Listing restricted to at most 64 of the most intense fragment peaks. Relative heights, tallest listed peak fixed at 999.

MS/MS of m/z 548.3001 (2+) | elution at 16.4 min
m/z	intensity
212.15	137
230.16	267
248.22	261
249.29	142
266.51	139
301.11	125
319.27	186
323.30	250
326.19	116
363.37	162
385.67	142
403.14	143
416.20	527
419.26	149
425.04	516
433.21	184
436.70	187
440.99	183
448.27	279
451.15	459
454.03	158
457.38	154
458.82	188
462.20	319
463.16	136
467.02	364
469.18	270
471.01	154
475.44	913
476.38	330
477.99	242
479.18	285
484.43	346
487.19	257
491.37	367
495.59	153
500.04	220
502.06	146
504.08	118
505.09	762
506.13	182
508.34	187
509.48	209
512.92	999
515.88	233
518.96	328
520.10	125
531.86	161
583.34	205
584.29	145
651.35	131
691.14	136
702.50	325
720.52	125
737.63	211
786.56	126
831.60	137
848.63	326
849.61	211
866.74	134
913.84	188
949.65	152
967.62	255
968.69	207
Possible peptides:
  KTESHHKTK (prob. 99%)
Mods: none | Formula: C46H78N16O15 | Calculated mass: 1094.5833 Da | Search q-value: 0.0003 | Source protein: Histone H2A type 1-J (H2AC14, Q99878) | Species: Homo sapiens
Peak annotations:
212.15	137	b2-H2O
230.16	267	b2
248.22	261	y2
249.29	142	unknown
266.51	139	unknown
301.11	125	unknown
319.27	186	unknown
323.30	250	unknown
326.19	116	unknown
363.37	162	unknown
385.67	142	unknown
403.14	143	unknown
416.20	527	unknown
419.26	149	unknown
425.04	516	b7++ or y7-H2O++
433.21	184	unknown
436.70	187	unknown
440.99	183	unknown
448.27	279	unknown
451.15	459	unknown
454.03	158	unknown
457.38	154	unknown
458.82	188	unknown
462.20	319	unknown
463.16	136	unknown
467.02	364	unknown
469.18	270	unknown
471.01	154	unknown
475.44	913	b8++ or y8-H2O++
476.38	330	unknown
477.99	242	unknown
479.18	285	unknown
484.43	346	y8++
487.19	257	unknown
491.37	367	unknown
495.59	153	unknown
500.04	220	unknown
502.06	146	unknown
504.08	118	unknown
505.09	762	unknown
506.13	182	unknown
508.34	187	unknown
509.48	209	unknown
512.92	999	unknown
515.88	233	unknown
518.96	328	unknown
520.10	125	unknown
531.86	161	unknown
583.34	205	b5
584.29	145	unknown
651.35	131	unknown
691.14	136	unknown
702.50	325	unknown
720.52	125	b6 or y6-NH3
737.63	211	y6
786.56	126	unknown
831.60	137	unknown
848.63	326	b7
849.61	211	b7 isotope
866.74	134	unknown
913.84	188	unknown
949.65	152	b8
967.62	255	y8
968.69	207	unknown

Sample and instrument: Sampled organism(s): Homo sapiens. Sample conditions: material: cancer cells. The proteins were cleaved with trypsin. Which instrument and fragmentation? LTQ Orbitrap Velos and CID. Fragment m/z values are accurate only to about 0.5.